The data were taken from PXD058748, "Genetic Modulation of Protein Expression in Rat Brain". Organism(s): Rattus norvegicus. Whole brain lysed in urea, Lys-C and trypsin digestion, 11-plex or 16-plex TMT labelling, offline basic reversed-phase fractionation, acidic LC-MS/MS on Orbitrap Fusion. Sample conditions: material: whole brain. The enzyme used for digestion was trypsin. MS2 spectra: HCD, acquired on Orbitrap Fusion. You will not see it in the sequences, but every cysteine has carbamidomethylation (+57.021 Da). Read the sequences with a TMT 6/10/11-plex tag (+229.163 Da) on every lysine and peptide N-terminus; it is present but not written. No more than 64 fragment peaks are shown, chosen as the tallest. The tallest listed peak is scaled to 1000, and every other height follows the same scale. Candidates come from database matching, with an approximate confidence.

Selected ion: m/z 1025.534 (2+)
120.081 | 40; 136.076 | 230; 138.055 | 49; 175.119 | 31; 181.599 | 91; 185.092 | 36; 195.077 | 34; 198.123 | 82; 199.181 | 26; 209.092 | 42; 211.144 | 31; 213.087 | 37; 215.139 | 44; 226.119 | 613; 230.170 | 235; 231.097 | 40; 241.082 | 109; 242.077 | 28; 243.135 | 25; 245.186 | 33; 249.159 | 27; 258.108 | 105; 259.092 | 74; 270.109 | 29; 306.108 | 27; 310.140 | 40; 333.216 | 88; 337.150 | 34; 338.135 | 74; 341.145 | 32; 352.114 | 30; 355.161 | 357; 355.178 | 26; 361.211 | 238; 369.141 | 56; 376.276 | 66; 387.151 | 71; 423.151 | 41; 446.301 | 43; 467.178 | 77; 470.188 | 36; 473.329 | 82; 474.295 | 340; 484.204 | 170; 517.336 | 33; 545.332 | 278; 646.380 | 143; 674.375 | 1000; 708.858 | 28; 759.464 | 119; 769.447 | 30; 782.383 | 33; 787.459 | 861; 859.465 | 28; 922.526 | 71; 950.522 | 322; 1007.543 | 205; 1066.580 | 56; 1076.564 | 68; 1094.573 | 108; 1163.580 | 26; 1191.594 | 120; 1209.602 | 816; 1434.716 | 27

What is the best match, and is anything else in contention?
#1 MLAELYGSDPQEELII (high)

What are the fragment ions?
{"136.076": "Y immonium", "185.092": "internal DP-28", "198.123": "internal PQ-28", "213.087": "internal DP", "215.139": "internal EL-28", "226.119": "internal PQ", "230.170": "whole tag", "231.097": "internal EE-28", "241.082": "internal EE-18", "243.135": "internal EL", "245.186": "y2", "258.108": "internal QE", "259.092": "internal EE", "333.216": "a1", "337.150": "internal PQE-18", "341.145": "internal DPQ", "355.161": "internal PQE", "361.211": "b1", "369.141": "internal QEE-18", "387.151": "internal QEE", "423.151": "internal YGSD", "446.301": "a2", "470.188": "internal DPQE", "474.295": "b2", "484.204": "internal PQEE", "517.336": "a3", "545.332": "b3", "646.380": "a4", "674.375": "b4", "759.464": "a5", "769.447": "b5-18", "787.459": "b5", "922.526": "a6", "950.522": "b6", "1007.543": "b7", "1066.580": "a8", "1076.564": "b8-18", "1094.573": "b8", "1191.594": "b9-18", "1209.602": "b9", "1434.716": "b11"}

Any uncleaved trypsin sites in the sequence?
Missed cleavages: none.